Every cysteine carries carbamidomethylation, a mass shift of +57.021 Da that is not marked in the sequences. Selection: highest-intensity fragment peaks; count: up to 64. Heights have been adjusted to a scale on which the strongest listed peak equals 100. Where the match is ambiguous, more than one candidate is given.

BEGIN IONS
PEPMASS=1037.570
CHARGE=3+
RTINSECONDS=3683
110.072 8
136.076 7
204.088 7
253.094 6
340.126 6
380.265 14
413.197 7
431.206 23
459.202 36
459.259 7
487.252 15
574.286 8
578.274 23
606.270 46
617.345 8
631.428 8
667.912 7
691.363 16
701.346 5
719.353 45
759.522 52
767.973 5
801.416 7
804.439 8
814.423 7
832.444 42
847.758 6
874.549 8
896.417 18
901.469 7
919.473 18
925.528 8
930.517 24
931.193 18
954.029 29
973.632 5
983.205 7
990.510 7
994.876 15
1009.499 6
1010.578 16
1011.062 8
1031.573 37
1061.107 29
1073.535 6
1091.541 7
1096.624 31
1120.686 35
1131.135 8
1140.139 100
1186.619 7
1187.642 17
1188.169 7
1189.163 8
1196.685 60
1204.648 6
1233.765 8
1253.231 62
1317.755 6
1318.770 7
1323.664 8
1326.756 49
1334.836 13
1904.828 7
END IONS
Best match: YGTHFLLSATLGGEESLTIFVDKRKLSK - very strong
PTMs: none | Molecular formula: C142H228N36O42 | Share of listed intensity explained: 80% | Bond coverage: 17 of 27 | From protein: BMP/retinoic acid-inducible neural-specific protein 3 (BRINP3, Q76B58) | Residues: 131-158 | Precursor neutral mass: 3109.688 Da | Order not shown by the fragments: Y1-H4, G13-E15, S16-L17, R24-K28
Annotation:
110.072 imm H
136.076 imm Y
380.265 y(6)++
431.206 a(4)
459.202 b(4)
578.274 a(5)
606.270 b(5)
631.428 y(5)
667.912 y(11)++
691.363 a(6)
701.346 b(6)-H2O
719.353 b(6)
759.522 y(6)
767.973 y(13)++
804.439 a(7)
814.423 b(7)-H2O
832.444 b(7)
874.549 y(7)
901.469 b(8)-H2O
919.473 b(8)
925.528 y(16)++
954.029 y(17)++
973.632 y(8)
990.510 b(9)
1010.578 y(18)++
1031.573 precursor-H2O+++
1061.107 y(19)++
1073.535 b(10)-H2O
1096.624 y(20)++
1120.686 y(9)
1131.135 y(21)-H2O++
1140.139 y(21)++
1186.619 b(11)-H2O
1188.169 y(22)-NH3++
1196.685 y(22)++
1204.648 b(11)
1233.765 y(10)
1253.231 y(23)++
1317.755 y(24)-H2O++
1326.756 y(24)++
1334.836 y(11)

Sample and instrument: The sample analysed here came from Homo sapiens. The digestion used trypsin. The peptide ions were fragmented by HCD.